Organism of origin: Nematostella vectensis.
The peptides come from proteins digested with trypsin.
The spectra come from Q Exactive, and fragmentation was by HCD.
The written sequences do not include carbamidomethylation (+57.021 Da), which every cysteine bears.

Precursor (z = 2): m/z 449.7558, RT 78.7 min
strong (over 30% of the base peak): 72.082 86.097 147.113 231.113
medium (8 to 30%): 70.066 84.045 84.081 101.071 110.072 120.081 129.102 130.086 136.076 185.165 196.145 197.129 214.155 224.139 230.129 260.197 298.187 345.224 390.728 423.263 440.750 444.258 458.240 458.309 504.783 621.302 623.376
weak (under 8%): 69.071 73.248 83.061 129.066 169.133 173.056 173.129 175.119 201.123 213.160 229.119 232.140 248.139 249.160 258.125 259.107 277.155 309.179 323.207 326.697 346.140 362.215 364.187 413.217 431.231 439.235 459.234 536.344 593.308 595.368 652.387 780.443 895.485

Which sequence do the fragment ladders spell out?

The precursor at m/z 449.7558, charge 2+, has a neutral mass of 897.497 Da.

In the y series, reading runs from the C-terminus and begins at water plus a proton (19.018):
y1 147.113: +128.095 = K
y2 260.197: +113.084 = L/I
y3 423.263: +163.066 = Y
y4 536.344: +113.081 = L/I
y5 623.376: +87.032 = S
What remains between the final y ion and the whole peptide (MH+)? 275.13 = a mass that would fit F + Q, or K + M(+15.99)

That gives [275.13]SLYLK; these steps do not settle the rest. Each L may be isoleucine.

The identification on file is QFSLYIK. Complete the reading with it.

275.13 = QF (calculated 275.127)
Whole peptide: calculated 897.496 Da, measured 897.497.

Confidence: firm
What each peak is: y(1) (147.113); y(2) (260.197); y(3) (423.263); y(4) (536.344); y(5) (623.376); y(1)-H2O (129.102); y(1)-NH3 (130.086); b(2)-H2O (258.125); b(2)-NH3 (259.107); b(3)-NH3 (346.140); b(4)-H2O (458.240); b(5)-H2O (621.302); a(1) (101.071); a(2) (248.139); precursor-H2O(2+) (440.750); int(SL-CO) (173.129); int(SL) (201.123); int(LY-CO) (249.160); int(LY) (277.155); int(SLY) (364.187); imm(Q-NH3) (84.045); imm(K-NH3) (84.081); imm(L/I) (86.097); imm(F) (120.081); imm(Y) (136.076)
Further peaks fit a co-eluting peptide: QIVIDGAGHLLGR, 3+, precursor 450.26. Ions: y(1) (175.119); y(2) (232.140); y(3) (345.224); y(4) (458.309); y(5) (595.368); y(6) (652.387); y(8) (780.443)